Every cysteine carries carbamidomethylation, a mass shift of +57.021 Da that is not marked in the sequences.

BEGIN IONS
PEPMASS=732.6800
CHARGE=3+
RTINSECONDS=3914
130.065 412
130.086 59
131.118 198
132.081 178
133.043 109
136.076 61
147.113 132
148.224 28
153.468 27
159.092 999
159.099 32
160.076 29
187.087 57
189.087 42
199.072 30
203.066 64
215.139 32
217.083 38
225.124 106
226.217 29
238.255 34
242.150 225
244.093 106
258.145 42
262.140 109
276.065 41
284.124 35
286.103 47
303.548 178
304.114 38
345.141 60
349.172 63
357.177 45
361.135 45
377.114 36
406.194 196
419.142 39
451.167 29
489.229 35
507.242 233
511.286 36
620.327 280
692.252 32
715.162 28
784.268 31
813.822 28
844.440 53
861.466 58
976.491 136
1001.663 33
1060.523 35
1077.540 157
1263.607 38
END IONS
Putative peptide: LQSDTDCLWTDQLLTGSDK (confidence 99%)
Formula: C92H146N24O36S
Monoisotopic mass: 2195.0052 Da
Error: +5.9 ppm
Intensity explained: 70%
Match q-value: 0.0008
Taxon: Equus caballus
Observed mass: 2195.018 Da
Order not fixed by the main ion series: L1-Q2, S3-W9, Q12-L13
Marked peaks:
130.086 → y1-NH3
133.043 → imm(C(cam))
147.113 → y1
159.092 → imm(W)
189.087 → int(DT-CO)
199.072 → int(DT-H2O)
203.066 → int(SD)
215.139 → int(LT)
217.083 → int(DT)
225.124 → b2-NH3
242.150 → b2
244.093 → int(DQ)
262.140 → y2
276.065 → int(DC)
286.103 → int(SDT-H2O)
304.114 → int(SDT)
345.141 → int(TDQ)
349.172 → y3
357.177 → int(DQL)
361.135 → int(TGSD)
377.114 → int(TDC)
406.194 → y4
419.142 → int(SDTD)
489.229 → y5-H2O
507.242 → y5
620.327 → y6
844.440 → y8-NH3
861.466 → y8
976.491 → y9
1060.523 → y10-NH3
1077.540 → y10

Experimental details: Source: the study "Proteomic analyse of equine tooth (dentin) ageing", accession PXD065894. The biological source of the sample is Equus caballus. Recorded for this sample: material: dentin. The digest was prepared with trypsin. The mass spectrometer used for acquisition was Q Exactive HF.